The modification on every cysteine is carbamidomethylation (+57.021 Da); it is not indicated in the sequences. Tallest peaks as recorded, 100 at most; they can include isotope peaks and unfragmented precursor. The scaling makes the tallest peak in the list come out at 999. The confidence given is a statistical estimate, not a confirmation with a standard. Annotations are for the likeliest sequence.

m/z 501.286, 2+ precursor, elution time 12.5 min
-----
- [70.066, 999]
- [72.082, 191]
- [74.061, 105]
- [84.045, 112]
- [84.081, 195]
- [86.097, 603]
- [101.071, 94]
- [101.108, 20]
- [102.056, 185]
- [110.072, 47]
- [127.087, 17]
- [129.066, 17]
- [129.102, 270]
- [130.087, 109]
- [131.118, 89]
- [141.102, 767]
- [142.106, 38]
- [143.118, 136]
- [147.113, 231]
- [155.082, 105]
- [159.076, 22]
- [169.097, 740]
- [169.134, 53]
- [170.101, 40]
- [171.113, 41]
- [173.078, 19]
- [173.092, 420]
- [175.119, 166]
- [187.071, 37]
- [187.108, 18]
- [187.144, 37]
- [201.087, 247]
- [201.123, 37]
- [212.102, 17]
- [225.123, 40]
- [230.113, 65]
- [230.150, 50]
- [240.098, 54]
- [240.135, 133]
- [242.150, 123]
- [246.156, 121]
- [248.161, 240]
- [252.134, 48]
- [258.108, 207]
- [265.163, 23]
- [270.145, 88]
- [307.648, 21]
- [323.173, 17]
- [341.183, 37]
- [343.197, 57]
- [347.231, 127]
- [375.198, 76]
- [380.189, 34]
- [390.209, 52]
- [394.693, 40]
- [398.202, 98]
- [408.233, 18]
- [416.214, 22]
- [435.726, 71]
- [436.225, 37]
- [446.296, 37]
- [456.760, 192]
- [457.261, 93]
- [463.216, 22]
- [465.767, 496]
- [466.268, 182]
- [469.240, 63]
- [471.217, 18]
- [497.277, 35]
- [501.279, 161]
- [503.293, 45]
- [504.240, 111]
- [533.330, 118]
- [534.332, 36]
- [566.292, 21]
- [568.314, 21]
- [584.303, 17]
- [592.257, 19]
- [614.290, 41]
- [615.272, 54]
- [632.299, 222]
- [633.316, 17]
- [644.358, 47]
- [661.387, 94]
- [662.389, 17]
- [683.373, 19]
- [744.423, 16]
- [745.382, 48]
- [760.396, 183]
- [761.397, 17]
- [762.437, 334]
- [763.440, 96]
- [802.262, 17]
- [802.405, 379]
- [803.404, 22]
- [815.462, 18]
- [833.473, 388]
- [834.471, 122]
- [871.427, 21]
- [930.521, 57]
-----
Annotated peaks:
147.11 → y1 +K
248.16 → y2 +T
347.23 → y3 +V
446.30 → y4 +V
533.33 → y5 +S
661.39 → y6 +Q
762.44 → y7 +T
833.47 → y8 +A
930.52 → y9 +P
465.77 → y9^2
169.10 → b2 +AP
240.14 → b3 +A
341.18 → b4 +T
469.24 → b5 +Q
129.10 → y1-H2O
130.09 → y1-NH3
230.15 → y2-H2O
644.36 → y6-NH3
744.42 → y7-H2O
815.46 → y8-H2O
408.23 → y8-H2O^2
456.76 → y9-H2O^2
323.17 → b4-H2O
141.10 → a2
155.08 → internal AT-H2O
173.09 → internal AT
187.11 → internal SV
201.12 → internal VT
212.10 → internal TQ-H2O
230.11 → internal TQ
252.13 → internal PAT-H2O
270.15 → internal PAT
398.20 → internal PATQ
416.21 → internal TQSV
584.30 → internal PATQSV
70.07 → immonium P
72.08 → immonium V
74.06 → immonium T
84.05 → immonium Q-NH3
84.08 → immonium K-NH3
101.07 → immonium Q
101.11 → immonium K
142.11 → a2+i
170.10 → b2+i
457.26 → y9-H2O^2+i
466.27 → y9^2+i
534.33 → y5+i
662.39 → y6+i
763.44 → y7+i
834.47 → y8+i
Best match: APATQSVVTK [99%]
Mods: none
Formula: C43H76N12O15
Taxon: Myxococcus xanthus
Order not fixed by the main ion series: none
Another precursor seems to contribute: AEGLQEEAR [z=2] - y1 175.12, b2 201.09, y2 246.16, b3 258.11, y3 375.20, y4 504.24, y5 632.30, y6 745.38, y7 802.41

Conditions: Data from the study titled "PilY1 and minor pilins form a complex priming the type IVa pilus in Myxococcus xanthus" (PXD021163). Biological source: Myxococcus xanthus DK 1622. Sample details: strain: DK1622 derivative. Protease used: trypsin. For these measurements the instrument was Q Exactive.